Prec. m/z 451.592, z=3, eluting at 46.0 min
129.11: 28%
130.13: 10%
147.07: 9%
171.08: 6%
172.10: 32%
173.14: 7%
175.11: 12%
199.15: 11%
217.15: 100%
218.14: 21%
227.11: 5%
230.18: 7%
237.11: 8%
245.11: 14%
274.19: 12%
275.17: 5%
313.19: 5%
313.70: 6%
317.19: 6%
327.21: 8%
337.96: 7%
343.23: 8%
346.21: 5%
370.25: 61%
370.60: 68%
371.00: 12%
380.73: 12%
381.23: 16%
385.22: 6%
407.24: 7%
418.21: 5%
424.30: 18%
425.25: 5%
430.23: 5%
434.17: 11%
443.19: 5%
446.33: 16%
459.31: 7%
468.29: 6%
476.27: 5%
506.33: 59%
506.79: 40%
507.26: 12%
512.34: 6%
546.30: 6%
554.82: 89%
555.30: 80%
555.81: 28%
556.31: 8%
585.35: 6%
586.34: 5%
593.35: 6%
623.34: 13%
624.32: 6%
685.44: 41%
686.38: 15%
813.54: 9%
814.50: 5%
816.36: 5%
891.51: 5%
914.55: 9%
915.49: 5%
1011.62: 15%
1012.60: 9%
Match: MIPPTKPEIQAK
Certainty: 99%
PTMs: none; Calculated monoisotopic mass: 1351.7534 Da; Bond coverage: 8 of 11; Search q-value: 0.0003; From protein: SURP and G-patch domain-containing protein 2 (SUGP2, Q8IX01); Position in protein: 558-569; Measured neutral mass: 1351.754 Da
Explained peaks: 129.11: y1-18, 147.07: y1, 217.15: a2, 227.11: b2-18, 230.18: y4^2+, 245.11: b2, 343.23: y6^2+, 346.21: y3, 370.60: y10^3+, 407.24: y7^2+, 459.31: y4, 506.33: y9^2+, 512.34: a5, 554.82: y10^2+, 685.44: y6, 686.38: y6 iso1, 813.54: y7, 814.50: y7 iso1, 914.55: y8, 915.49: y8 iso1, 1011.62: y9, 1012.60: y9 iso1

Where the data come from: The origin of the sample is Homo sapiens. Digested with trypsin. Which instrument and fragmentation? Orbitrap Fusion Lumos and HCD. The fragment scans are low resolution (about ±0.5 m/z).